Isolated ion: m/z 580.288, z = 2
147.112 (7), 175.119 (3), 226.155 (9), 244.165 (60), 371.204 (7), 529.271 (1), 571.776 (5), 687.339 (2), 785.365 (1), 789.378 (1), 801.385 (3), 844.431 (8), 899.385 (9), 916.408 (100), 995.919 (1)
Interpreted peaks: y1 = 147.112, y2-H2O = 226.155, y2 = 244.165, b3 = 371.204, b5 = 529.271, prec-NH3²⁺ = 571.776, b7 = 687.339, y8 = 789.378, b8 = 801.385, b9-NH3 = 899.385, b9 = 916.408
Best candidate: RVDASASNDPK, probability 0.99
Mods: none
Theoretical neutral mass: 1158.5629 Da
Share of listed intensity explained: 94%
Bond coverage: 6 of 10
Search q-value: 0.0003
Source protein: DEAD-box ATP-dependent RNA helicase 18 (RH18, Q9FLB0)
Residues: 530-540
Species: Arabidopsis thaliana
Residues the ladder does not order: R1-D3, A4-S5, A6-S7

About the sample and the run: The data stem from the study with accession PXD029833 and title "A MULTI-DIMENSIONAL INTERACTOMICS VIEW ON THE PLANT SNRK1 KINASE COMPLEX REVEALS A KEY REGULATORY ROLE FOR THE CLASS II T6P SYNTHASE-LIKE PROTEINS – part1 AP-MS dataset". The analysed material came from Arabidopsis thaliana. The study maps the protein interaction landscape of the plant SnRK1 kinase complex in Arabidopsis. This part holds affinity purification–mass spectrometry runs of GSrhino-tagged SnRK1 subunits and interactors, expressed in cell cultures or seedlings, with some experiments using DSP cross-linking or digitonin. The protease used was trypsin.